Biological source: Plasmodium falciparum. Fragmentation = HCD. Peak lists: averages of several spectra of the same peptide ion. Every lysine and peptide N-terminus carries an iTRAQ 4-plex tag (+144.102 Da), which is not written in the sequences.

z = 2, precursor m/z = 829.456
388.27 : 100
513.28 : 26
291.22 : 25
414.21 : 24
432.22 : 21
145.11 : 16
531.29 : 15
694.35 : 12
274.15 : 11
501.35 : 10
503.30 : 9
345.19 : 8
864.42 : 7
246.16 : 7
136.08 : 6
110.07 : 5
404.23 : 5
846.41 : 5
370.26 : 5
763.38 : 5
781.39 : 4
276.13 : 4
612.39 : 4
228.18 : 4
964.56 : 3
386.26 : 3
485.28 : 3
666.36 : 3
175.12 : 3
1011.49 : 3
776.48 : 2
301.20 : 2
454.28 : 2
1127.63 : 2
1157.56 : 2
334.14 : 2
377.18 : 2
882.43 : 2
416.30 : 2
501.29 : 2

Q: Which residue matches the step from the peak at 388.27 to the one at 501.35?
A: The spacing comes out at 113.08. That corresponds to leucine or isoleucine (L/I), residue mass 113.08.

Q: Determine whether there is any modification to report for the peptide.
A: No reportable modification.

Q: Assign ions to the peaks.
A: 291.22 y1; 388.27 y2; 501.35 y3; 776.48 y5; 964.56 y7; 1127.63 y8; 274.15 b1; 345.19 b2; 432.22 b3; 531.29 b4; 694.35 b5; 781.39 b6; 882.43 b7; 1157.56 b9; 370.26 y2-18; 612.39 y4-17; 414.21 b3-18; 513.28 b4-18; 763.38 b6-18; 864.42 b7-18; 1011.49 b8-18; 246.16 a1; 404.23 a3; 503.30 a4; 666.36 a5; 276.13 internal-FQ; 377.18 internal-TFQ; 136.08 immonium Y; 145.11 tag ion

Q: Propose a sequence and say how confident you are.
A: EASVYSTFQLPK 0.99

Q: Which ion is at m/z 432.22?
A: m/z 432.22 = b3; the first 3 residues (EAS), charge 1+.

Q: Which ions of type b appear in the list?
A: b1, b2, b3, b4, b5, b6, b7 and b9.

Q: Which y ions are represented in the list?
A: y1, y2, y3, y5, y7 and y8.